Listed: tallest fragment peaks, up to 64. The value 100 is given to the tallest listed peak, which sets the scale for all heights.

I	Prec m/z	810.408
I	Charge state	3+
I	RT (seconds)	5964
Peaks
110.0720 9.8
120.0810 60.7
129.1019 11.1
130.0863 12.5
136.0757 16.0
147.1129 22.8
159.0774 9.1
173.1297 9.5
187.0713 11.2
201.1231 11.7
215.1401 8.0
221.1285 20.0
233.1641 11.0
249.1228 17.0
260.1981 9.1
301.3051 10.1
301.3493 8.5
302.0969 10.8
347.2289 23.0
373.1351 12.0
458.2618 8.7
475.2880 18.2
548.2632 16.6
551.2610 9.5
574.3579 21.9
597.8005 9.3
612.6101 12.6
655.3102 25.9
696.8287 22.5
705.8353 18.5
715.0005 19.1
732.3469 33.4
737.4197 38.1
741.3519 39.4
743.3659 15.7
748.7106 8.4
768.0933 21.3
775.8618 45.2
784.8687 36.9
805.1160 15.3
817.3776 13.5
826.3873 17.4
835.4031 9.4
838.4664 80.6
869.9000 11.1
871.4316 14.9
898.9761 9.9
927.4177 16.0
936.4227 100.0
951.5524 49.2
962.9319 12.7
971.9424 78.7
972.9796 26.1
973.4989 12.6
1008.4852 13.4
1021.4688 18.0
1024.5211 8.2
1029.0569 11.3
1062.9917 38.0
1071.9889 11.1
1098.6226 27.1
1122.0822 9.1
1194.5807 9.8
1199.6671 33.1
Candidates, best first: {"GEDALFTTRESVVDYCNRLLK": "90%"}
Molecular formula: C105H169N29O35S; Monoisotopic mass: 2428.2057 Da; Explained intensity: 17%
Annotation: 120.0810 = immonium F, 129.1019 = y1-H2O, 130.0863 = y1-NH3, 136.0757 = immonium Y, 147.1129 = y1, 159.0774 = a2, 187.0713 = b2, 260.1981 = y2, 302.0969 = b3, 373.1351 = b4, 817.3776 = b8-H2O, 898.9761 = y15²⁺, 1024.5211 = y8, 1029.0569 = y17²⁺, 1122.0822 = y19²⁺
Probable second peptide in the scan: SRQELEQHSVDTASTSDAVTFITYVQSLK/4 at m/z 810.91, with 347.2289 = y3, 475.2880 = y4, 574.3579 = y5, 737.4197 = y6, 743.3659 = b6, 838.4664 = y7, 871.4316 = b7, 951.5524 = y8, 1008.4852 = b8, 1098.6226 = y9, 1194.5807 = b10, 1199.6671 = y10

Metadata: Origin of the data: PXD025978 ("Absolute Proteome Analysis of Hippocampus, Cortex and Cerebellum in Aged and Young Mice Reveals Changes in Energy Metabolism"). The sample derives from Mus musculus. Recorded for this sample: strain: C57BL/10J; extract: SDS lysate, MED FASP LysC and trypsin digest. The proteins had been digested by trypsin. Measured on Q Exactive HF (HCD).